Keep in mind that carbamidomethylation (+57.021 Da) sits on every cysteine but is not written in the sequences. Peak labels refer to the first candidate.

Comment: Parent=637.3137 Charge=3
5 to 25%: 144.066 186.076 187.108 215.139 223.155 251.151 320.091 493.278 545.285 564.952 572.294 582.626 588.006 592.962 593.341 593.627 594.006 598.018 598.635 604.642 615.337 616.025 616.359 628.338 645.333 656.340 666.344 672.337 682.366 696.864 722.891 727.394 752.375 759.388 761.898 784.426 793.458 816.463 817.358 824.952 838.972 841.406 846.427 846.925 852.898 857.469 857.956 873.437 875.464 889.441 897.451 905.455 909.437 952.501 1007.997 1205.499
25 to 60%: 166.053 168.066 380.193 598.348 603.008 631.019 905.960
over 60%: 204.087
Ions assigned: 166.053 [y1+], 215.139 [a2+], 320.091 [y3-NH3+], 380.193 [b3+], 493.278 [b4+], 656.340 [b5+], 666.344 [b11++], 722.891 [b12++], 784.426 [b6+]
Best match: IEHLYKNPQAHIEGNM(+15.99)
Posterior probability: 0.90
Mods: oxidation on M16
Molecular formula: C83H128N24O26S
Calculated mass: 1908.9152 Da
Explained intensity: 16%
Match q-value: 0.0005
Protein match: GDP-mannose 4,6 dehydratase (Gmds, Q8K0C9)
Location: 65-80
Measured neutral mass: 1908.919 Da
Order taken from the database: I1-H3, N7-H11, E13-N15

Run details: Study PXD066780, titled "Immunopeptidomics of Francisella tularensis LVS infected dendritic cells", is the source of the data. The study identifies MHC class II peptides from Francisella tularensis presented by mouse bone marrow-derived dendritic cells infected with the LVS strain or its dsbA deletion mutant, with lipopolysaccharide-stimulated uninfected cells as controls. It also compares the proteomes of in vitro cultured LVS and LVS dsbA mutant bacteria by label-free quantitation. Peptides analyzed as is, no protease digest. Source instrument: Q Exactive.